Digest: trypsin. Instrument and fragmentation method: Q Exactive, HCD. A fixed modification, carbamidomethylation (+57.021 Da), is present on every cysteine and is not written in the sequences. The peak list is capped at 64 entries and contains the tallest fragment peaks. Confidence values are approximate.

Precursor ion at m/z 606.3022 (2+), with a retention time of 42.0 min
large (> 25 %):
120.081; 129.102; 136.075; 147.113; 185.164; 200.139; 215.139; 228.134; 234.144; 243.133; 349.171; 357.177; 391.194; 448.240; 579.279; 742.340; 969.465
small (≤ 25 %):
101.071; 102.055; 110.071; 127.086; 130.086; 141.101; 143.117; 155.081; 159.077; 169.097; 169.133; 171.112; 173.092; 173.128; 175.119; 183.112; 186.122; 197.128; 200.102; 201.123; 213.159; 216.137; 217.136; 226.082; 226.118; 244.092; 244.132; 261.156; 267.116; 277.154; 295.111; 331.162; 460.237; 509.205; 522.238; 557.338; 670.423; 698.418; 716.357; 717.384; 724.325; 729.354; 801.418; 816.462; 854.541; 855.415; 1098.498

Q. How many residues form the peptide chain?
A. Residues: 10.

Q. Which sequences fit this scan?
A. LENIYMVDSK - 99%

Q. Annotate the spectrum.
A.
mz,ion
102.06,imm(E)
129.10,y1-H2O
130.09,y1-NH3
136.08,imm(Y)
147.11,y1
200.14,internal NI-CO
215.14,a2
216.14,y2-H2O
226.08,internal EN-H2O
228.13,internal NI
234.14,y2
243.13,b2
244.09,internal EN
267.12,internal YM-CO
277.15,internal IY
295.11,internal YM
331.16,y3-H2O
349.17,y3
357.18,b3
391.19,internal NIY
448.24,y4
509.21,internal YMVD
522.24,internal NIYM
579.28,y5
724.33,y6-H2O
742.34,y6
969.47,y8

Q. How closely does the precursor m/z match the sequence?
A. m/z calculated: 606.3025. Resulting error: -0.4 ppm.

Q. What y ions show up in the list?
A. y1, y2, y3, y4, y5, y6 and y8.